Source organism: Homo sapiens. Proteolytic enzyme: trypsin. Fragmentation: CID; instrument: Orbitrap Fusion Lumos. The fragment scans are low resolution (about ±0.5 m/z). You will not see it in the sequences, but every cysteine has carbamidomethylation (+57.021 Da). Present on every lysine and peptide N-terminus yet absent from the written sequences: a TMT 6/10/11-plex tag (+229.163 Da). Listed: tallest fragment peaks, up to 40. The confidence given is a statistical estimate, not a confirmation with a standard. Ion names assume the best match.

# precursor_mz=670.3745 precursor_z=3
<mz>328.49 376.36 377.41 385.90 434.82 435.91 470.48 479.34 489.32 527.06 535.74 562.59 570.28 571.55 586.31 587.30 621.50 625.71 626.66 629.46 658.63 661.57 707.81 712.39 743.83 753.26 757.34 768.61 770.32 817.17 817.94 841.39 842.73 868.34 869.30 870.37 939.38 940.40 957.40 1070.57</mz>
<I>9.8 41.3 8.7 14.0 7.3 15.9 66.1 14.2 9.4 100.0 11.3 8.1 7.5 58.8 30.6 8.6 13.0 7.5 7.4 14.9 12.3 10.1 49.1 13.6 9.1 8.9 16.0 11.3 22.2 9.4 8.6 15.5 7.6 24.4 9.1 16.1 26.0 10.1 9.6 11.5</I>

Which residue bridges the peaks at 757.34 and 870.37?
Observed 113.03, residue mass 113.08, matched to leucine or isoleucine (L/I).

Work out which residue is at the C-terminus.
It is lysine (K).

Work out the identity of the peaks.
{"y7²⁺ or b8-H2O²⁺": 527.06, "b7-H2O²⁺ or y6²⁺": 470.48, "b9²⁺": 571.55, "y1": 376.36, "y3": 586.31, "y6": 939.38, "y5": 868.34, "y5-H3PO4": 770.32, "b6": 870.37, "b5": 757.34, "y6-H3PO4": 841.39, "b7²⁺": 479.34, "b11²⁺": 712.39, "b8": 1070.57, "b8²⁺": 535.74, "b13-H3PO4²⁺": 768.61, "y6 13C": 940.40, "b7": 957.40, "y2": 489.32, "y5 13C": 869.30, "y4": 753.26, "y1 13C": 377.41, "y3 13C": 587.30, "y8²⁺": 570.28, "y5²⁺": 434.82}

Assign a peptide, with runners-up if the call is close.
AQSLQLSLADS[Phospho]PLK
Est. probability: 99%

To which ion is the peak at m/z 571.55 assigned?
m/z 571.55 is due to b9²⁺, that is, the first 9 residues (AQSLQLSLA), charge 2+.

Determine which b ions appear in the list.
b5, b6, b7, b8, b9 and b11.

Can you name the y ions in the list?
y1, y2, y3, y4, y5, y6 and y8.

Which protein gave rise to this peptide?
Coiled-coil domain-containing protein 71 (CCDC71, Q8IV32), residues 198 to 211.